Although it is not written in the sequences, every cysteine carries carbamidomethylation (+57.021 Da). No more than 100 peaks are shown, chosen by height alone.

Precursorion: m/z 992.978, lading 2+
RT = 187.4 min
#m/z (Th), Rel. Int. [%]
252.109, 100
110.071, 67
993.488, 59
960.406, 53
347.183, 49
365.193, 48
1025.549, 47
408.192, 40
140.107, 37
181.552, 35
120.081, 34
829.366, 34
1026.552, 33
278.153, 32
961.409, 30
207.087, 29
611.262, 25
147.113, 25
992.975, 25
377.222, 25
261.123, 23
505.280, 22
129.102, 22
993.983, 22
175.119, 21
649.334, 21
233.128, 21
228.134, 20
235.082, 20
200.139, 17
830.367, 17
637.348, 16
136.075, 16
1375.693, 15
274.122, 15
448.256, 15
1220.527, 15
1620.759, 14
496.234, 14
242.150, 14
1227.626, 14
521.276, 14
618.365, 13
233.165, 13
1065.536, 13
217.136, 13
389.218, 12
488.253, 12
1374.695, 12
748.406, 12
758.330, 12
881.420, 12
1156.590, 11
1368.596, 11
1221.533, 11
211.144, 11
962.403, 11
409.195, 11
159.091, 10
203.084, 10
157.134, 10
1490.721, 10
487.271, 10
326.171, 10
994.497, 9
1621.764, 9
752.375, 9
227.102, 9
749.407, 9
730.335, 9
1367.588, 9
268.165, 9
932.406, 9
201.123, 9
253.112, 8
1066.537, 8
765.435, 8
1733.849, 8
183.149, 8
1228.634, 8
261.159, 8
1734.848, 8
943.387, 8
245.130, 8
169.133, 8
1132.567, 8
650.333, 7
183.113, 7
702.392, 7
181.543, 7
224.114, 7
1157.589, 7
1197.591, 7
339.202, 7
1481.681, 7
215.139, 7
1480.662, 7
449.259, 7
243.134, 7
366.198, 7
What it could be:
1. HNIMDFAMPYFIQVMK	very high
Mods: none | Molecular formula: C92H137N21O22S3 | Source protein: Clathrin heavy chain 1 (CLTC, Q00610) | Position in protein: 1589-1604 | Taxon: Homo sapiens | Order taken from the database: H1-N2, P9-Y10
Assigned peaks: b2+ 252.109, imm(H) 110.071, b8+ 960.406, b3-H2O+ 347.183, b3+ 365.193, y8+ 1025.549, int(PYF) 408.192, imm(F) 120.081, b7+ 829.366, y8+ iso1 1026.552, y2+ 278.153, b8+ iso1 961.409, b5+ 611.262, y1+ 147.113, prec++ 992.975, y3+ 377.222, y2-NH3+ 261.123, y4+ 505.280, y1-H2O+ 129.102, int(PYFIQ) 649.334, int(NI) 228.134, b2-NH3+ 235.082, int(NI-CO) 200.139, b7+ iso1 830.367, imm(Y) 136.075, y11+ iso1 1375.693, b10+ 1220.527, y13+ 1620.759, b4+ 496.234, int(IQ) 242.150, y10+ 1227.626, int(PYFI) 521.276, y5+ 618.365, int(FI-CO) 233.165, int(IM-CO) 217.136, int(FIQ) 389.218, y4-NH3+ 488.253, y11+ 1374.695, y6-NH3+ 748.406, b6+ 758.330, y9+ 1156.590, b11+ iso1 1368.596, b10+ iso1 1221.533, int(PYF) iso1 409.195, int(AM) 203.084, y4-H2O+ 487.271, y13+ iso1 1621.764, y6-NH3+ iso1 749.407, a6+ 730.335, b11+ 1367.588, a8+ 932.406, b2+ iso1 253.112, y6+ 765.435, y14+ 1733.849, y10+ iso1 1228.634, int(FI) 261.159, y14+ iso1 1734.848, b8-NH3+ 943.387, int(IM) 245.130, int(PYFIQ) iso1 650.333, a2+ 224.114, y9+ iso1 1157.589, b12+ 1480.662, b3+ iso1 366.198

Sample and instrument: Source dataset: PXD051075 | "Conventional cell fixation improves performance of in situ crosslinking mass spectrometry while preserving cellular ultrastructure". The study's record names Escherichia coli and Homo sapiens. Recorded for this sample: strain: A549; material: cells; treatment: 4% formaldehyde fixation; dose: 1 mM labeling reagent; time: 30 min labeling; medium: Ham's F-12K with 10% FBS. Digestion was done with trypsin. Setup: Orbitrap Eclipse, HCD.